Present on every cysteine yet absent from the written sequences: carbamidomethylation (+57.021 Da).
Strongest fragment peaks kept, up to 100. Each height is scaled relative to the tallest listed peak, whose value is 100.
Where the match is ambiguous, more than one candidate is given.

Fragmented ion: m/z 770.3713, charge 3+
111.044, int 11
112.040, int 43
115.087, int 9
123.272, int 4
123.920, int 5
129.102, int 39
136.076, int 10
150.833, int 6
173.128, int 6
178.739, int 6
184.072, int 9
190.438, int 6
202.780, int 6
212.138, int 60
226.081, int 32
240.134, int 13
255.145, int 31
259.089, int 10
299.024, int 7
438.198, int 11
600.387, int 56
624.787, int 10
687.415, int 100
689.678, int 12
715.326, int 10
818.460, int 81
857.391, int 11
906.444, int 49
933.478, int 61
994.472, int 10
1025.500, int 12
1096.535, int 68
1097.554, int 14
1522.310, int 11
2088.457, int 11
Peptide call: [+43.0058]-SNPRSLEEEKYDMSGARLAL
Estimated confidence: 0.90
Modifications: carbamylation on the N-terminus
Elemental formula: C96H157N29O35S
Theoretical neutral mass: 2308.1118 Da
Error: -8.5 ppm
Source protein: Caspase-14 (CASP14, P31944)
Protein positions: 2-21
Observed mass: 2308.092 Da
Fragment ions: 600.39 -> y6+ | 687.42 -> y7+ | 818.46 -> y8+ | 933.48 -> y9+ | 1096.54 -> y10+ | 906.44 -> y16++ | 136.08 -> imm(Y)

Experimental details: Sample: Homo sapiens. Precursor fragmentation: HCD.